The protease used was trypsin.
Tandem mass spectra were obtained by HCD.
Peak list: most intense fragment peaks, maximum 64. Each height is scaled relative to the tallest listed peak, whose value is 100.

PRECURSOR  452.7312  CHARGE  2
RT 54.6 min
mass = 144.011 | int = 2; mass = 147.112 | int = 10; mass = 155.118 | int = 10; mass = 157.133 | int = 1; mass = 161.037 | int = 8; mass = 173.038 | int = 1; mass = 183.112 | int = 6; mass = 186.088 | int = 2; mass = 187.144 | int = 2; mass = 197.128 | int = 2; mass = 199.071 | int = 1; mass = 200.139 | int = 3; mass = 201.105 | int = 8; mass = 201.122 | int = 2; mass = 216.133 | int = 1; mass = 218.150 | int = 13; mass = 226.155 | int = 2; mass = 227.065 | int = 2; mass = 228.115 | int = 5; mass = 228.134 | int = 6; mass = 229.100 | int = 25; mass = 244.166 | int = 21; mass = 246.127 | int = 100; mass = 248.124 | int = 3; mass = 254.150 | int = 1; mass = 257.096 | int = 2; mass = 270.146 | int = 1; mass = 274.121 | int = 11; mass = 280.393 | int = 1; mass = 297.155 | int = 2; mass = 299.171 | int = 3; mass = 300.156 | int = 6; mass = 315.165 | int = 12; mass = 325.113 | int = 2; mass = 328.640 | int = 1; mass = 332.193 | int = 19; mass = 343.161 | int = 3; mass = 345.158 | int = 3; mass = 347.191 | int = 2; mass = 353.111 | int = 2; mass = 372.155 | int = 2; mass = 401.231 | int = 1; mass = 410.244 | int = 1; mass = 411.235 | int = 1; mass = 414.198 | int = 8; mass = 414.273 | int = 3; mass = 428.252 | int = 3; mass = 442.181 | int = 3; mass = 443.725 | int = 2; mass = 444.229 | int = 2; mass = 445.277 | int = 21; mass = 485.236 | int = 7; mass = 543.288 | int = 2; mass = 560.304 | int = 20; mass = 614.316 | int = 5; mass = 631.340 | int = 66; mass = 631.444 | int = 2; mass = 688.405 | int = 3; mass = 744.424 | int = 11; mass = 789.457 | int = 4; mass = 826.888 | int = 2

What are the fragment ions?
y1 147.11
y2 218.15
y3 332.19
y4 445.28
y5 560.30
y6 631.34
y7 744.42
b2 274.12
b3 345.16
y2-H2O 200.14
y2-NH3 201.12
y3-NH3 315.17
y4-NH3 428.25
y6-NH3 614.32
a2 246.13
prec-H2O^2 443.73
internal NA 186.09
internal IN 228.13
internal INA 299.17
internal LAD 300.16
internal DIN 343.16
internal ADIN 414.20
prec-H2O^2 13C 444.23

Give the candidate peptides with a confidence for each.
1. C(cam)LADINAK (0.99)